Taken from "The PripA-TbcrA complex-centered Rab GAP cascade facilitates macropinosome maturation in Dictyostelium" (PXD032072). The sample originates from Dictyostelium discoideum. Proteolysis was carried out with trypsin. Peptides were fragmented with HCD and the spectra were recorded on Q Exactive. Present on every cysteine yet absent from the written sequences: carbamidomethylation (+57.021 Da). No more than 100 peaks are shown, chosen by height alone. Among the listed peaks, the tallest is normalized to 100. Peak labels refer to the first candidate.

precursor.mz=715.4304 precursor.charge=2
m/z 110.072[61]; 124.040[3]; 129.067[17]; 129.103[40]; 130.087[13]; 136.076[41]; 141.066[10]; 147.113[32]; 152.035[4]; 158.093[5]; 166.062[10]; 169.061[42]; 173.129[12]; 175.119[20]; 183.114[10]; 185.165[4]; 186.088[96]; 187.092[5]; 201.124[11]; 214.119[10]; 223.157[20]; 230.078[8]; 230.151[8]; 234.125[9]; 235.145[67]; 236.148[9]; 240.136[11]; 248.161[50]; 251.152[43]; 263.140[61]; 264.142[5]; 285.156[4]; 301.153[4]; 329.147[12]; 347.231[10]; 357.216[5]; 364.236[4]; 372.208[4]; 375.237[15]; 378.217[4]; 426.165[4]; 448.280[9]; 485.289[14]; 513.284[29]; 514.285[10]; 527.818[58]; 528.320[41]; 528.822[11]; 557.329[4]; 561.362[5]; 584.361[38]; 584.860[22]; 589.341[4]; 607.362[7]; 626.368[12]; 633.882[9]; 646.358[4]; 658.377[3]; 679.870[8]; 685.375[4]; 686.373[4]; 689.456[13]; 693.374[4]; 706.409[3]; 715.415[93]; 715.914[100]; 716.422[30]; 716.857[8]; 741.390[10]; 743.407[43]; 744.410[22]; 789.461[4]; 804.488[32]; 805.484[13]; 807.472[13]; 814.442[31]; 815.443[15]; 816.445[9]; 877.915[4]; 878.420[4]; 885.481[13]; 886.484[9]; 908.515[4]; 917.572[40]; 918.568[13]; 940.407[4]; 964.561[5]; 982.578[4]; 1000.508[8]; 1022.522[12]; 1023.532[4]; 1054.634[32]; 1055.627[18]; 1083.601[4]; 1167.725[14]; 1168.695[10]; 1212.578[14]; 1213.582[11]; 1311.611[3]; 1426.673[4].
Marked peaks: 147.113 y1, 248.161 y2, 347.231 y3, 448.280 y4, 561.362 y5, 689.456 y6, 804.488 y7, 917.572 y8, 1054.634 y9, 527.818 y9^2+, 1167.725 y10, 584.361 y10^2+, 263.140 b2, 513.284 b4, 626.368 b5, 741.390 b6, 982.578 b8, 129.103 y1-H2O, 130.087 y1-NH3, 230.151 y2-H2O, 964.561 b8-H2O, 235.145 a2, 485.289 a4, 706.409 precursor-H2O^2+, 173.129 TV-CO internal, 183.114 TV-H2O internal, 201.124 TV internal, 223.157 IH-CO internal, 251.152 IH internal, 357.216 IDK internal, 364.236 IHI internal, 110.072 H immonium, 136.076 Y immonium, 236.148 a2 13C, 264.142 b2 13C, 514.285 b4 13C, 528.320 y9^2+ 13C, 528.822 y9^2+ 13C2, 584.860 y10^2+ 13C, 805.484 y7 13C, 918.568 y8 13C
Suggested sequence: YVIHIDKLTVTK, very strong
Mass error: +8.5 ppm | Cleavages seen: 10 of 11 | Source protein: Large ribosomal subunit protein uL24 (rpl26, Q54QM8) | Residues: 77-88 | Species: Dictyostelium discoideum | Residues the ladder does not order: Y1-V2